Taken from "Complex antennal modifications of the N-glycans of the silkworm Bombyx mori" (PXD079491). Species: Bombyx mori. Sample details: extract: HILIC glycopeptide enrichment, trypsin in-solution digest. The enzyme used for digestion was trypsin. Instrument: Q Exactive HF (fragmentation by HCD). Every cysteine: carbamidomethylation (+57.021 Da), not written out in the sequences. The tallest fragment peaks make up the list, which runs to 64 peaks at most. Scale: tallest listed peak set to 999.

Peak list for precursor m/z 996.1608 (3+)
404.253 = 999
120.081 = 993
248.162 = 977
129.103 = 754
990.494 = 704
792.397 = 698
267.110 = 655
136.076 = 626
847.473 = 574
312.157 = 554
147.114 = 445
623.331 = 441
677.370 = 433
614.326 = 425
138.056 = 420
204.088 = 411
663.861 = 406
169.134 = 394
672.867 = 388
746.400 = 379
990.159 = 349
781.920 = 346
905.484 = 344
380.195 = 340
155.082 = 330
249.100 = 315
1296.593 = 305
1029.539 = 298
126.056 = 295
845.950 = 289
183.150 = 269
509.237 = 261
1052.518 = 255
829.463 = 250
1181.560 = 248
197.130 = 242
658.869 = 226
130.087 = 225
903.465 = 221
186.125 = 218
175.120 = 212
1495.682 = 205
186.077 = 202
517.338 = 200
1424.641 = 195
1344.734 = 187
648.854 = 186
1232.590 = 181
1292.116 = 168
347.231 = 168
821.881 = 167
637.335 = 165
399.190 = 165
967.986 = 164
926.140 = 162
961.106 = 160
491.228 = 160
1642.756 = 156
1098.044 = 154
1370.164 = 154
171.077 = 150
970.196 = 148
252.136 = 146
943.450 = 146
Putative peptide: EHLEKPIPVDSVFAQDEM(+15.99)IDCIGVTK
Probability: 0.99
Formula: C130H208N32O44S2 | Mass error: +4.8 ppm | Intensity explained: 78% | Bond coverage: 20 of 25 | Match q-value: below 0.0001 | Protein match: Ribosomal protein L3 (RpL3, Q5UAT8) | Location: 199-224 | Species: Bombyx mori
Annotation: 120.081 = imm. F; 129.103 = y1-H2O; 130.087 = y1-NH3; 147.114 = y1; 169.134 = internal-PV-CO; 197.130 = internal-PV; 248.162 = y2; 249.100 = b2-H2O; 267.110 = b2; 312.157 = internal-PVD; 347.231 = y3; 380.195 = b3; 399.190 = internal-PVDS; 404.253 = y4; 491.228 = b4-H2O; 509.237 = b4; 517.338 = y5; 614.326 = b11-H2O++; 623.331 = b11++; 637.335 = b5; 663.861 = b12-H2O++; 672.867 = b12++; 677.370 = y6; 746.400 = b13++; 781.920 = b14++; 792.397 = y7; 821.881 = y14++; 829.463 = b7-H2O; 845.950 = b15++; 847.473 = b7; 903.465 = b16++; 905.484 = y8; 967.986 = b17++; 990.159 = p-H2O+++; 990.494 = p-NH3+++; 1052.518 = y9; 1098.044 = b19++; 1181.560 = y10; 1232.590 = y11-CH4SO; 1292.116 = b22++; 1296.593 = y11; 1344.734 = b12; 1370.164 = b24++; 1424.641 = y12; 1495.682 = y13; 1642.756 = y14